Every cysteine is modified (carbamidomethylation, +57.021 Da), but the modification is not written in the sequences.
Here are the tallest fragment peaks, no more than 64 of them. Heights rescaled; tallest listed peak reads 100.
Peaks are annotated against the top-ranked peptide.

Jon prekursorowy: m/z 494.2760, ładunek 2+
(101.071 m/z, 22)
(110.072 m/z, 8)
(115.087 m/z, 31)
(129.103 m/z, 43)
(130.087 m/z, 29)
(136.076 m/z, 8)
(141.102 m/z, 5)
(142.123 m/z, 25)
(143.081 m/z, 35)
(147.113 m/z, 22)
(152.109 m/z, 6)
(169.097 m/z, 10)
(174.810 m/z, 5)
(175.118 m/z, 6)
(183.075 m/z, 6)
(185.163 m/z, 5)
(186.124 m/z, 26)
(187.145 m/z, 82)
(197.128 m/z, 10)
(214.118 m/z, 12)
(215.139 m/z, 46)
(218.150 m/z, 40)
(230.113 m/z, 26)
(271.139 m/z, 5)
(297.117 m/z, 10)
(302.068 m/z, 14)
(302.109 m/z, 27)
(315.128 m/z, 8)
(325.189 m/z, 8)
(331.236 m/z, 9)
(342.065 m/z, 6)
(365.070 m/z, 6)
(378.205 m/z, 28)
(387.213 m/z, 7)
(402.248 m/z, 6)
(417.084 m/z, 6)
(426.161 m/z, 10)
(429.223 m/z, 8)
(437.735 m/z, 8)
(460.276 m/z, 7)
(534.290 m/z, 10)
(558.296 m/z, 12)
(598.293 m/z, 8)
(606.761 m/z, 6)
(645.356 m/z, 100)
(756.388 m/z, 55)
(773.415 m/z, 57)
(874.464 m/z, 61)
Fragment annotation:
147.113 → y1 +K
218.150 → y2 +A
331.236 → y3 +I
460.276 → y4 +E
645.356 → y6 +GQ
773.415 → y7 +Q
387.213 → y7++
874.464 → y8 +T
437.735 → y8++
215.139 → b2 +IT
129.103 → y1-H2O
130.087 → y1-NH3
756.388 → y7-NH3
378.205 → y7-H2O++
429.223 → y8-NH3++
197.128 → b2-H2O
325.189 → b3-H2O
187.145 → a2
230.113 → int TQ
315.128 → int GQE
101.071 → immonium Q
Possible identities:
1) ITQGQEIAK (prob. 0.99)
Calculated mass: 986.5397 Da
Explained intensity: 68%
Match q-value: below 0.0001
Protein match: 5-methyltetrahydropteroyltriglutamate--homocysteine methyltransferase (BSQ49_02030, A0A3Q8C8Q9)
Protein positions: 370-378
Organism: Liquorilactobacillus hordei
Stretches of unproven order: G4-Q5

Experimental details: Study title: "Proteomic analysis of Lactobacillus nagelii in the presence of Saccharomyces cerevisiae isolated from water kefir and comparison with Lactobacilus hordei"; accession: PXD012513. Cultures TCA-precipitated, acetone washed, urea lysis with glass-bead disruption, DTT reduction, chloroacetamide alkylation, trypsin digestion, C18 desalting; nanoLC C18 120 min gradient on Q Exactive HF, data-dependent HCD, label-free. Experimental condition: organism: Liquorilactobacillus hordei; strain: TMW 1.1822; material: whole culture cells; treatment: none (single culture); time: 10 hour; medium: water kefir medium. Protease used: trypsin. The peptide ions were fragmented by HCD; the mass spectrometer was Q Exactive HF.